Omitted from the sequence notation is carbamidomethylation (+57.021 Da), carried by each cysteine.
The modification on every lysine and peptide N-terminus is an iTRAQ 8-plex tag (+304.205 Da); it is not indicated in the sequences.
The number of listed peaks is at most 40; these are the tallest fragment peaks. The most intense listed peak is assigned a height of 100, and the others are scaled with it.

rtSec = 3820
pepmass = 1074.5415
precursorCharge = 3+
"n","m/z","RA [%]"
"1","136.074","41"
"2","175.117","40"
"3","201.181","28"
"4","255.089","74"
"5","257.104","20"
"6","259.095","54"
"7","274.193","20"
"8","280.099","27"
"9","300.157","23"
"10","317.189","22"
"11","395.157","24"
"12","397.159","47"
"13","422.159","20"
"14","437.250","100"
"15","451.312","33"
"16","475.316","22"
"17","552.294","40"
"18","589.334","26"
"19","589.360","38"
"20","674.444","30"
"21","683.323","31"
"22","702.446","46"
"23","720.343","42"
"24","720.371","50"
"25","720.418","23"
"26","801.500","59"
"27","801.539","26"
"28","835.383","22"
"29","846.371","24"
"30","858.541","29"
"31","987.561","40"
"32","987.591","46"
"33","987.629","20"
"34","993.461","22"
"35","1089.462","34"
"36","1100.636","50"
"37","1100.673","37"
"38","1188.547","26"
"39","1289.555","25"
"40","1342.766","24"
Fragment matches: {"175.117": "y_1", "274.193": "y_2", "437.250": "y_3", "552.294": "y_4", "683.323": "y_5", "846.371": "y_6", "1089.462": "y_8", "1188.547": "y_9", "1289.555": "y_10", "475.316": "b_2", "589.360": "b_3", "702.446": "b_4", "801.500": "b_5", "858.541": "b_6", "987.591": "b_7", "1100.673": "b_8", "1342.766": "b_10", "674.444": "a_4", "300.157": "int GEL", "136.074": "imm(Y)"}
Top hit: GINLVGELIEQYGLETVQDYMN(+0.98)YVR
Assignment confidence: 98%
Chemical formula: C137[13C]7H225N34[15N]O46S
Calculated mass: 3220.6269 Da
Precursor error: -7.5 ppm
Bond coverage: 17 of 24
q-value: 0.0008

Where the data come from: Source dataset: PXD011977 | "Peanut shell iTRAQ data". The sample was taken from Arachis hypogaea. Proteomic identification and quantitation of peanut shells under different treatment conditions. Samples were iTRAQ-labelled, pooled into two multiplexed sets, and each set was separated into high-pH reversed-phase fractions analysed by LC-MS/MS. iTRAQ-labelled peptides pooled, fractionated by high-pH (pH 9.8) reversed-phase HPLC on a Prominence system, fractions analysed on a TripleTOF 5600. Sample details: run type: fraction series; material: shell; extract: high-pH reversed-phase peptide fraction; itraq channels: mixed treatment conditions. Peptides were generated by digestion with trypsin. MS instrument: TripleTOF 5600.